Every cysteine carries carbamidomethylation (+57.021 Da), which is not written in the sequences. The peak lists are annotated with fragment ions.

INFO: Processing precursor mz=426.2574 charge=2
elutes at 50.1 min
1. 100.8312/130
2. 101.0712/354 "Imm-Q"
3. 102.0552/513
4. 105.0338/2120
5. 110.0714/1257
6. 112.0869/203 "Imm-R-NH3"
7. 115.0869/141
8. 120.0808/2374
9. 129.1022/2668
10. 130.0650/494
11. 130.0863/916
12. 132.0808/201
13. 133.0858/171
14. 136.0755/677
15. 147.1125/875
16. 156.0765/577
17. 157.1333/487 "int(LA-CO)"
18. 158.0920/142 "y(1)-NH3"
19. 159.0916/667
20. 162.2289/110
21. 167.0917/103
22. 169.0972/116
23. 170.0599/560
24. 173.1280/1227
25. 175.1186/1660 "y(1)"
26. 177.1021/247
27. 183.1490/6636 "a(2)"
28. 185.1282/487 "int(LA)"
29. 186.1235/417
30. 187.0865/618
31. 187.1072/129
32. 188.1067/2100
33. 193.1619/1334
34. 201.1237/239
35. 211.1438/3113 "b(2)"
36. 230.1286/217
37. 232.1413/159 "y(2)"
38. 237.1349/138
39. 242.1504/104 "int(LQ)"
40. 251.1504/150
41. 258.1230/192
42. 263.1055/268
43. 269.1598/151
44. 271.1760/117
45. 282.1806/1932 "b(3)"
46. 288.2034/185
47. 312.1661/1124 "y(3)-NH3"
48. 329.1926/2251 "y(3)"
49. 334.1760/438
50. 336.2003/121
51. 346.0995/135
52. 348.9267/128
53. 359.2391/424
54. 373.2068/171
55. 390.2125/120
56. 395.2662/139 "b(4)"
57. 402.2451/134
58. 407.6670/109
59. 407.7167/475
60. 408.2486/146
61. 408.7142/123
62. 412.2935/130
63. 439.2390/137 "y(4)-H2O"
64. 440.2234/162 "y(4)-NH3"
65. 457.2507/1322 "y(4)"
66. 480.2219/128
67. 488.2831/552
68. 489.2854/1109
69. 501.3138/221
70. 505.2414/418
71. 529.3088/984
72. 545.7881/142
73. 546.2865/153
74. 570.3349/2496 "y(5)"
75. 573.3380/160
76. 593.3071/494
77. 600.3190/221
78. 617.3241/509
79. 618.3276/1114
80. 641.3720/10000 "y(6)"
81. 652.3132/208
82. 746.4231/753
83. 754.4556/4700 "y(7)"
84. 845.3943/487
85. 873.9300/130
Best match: PLALQPGR (secure)
Mods: none
Error: -2.6 ppm
Share of listed intensity explained: 53%
Cleavages seen: 7 of 7
Protein's organism: Homo sapiens

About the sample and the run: In terms of species, the sample is from Homo sapiens. Plasma or serum proteins digested (trypsin) in an automatable workflow; some samples depleted and fractionated by basic reversed-phase; single-run 20 min gradient LC-MS/MS on Q Exactive instruments with label-free quantification. The sample was digested using trypsin. The peptide ions were fragmented by HCD.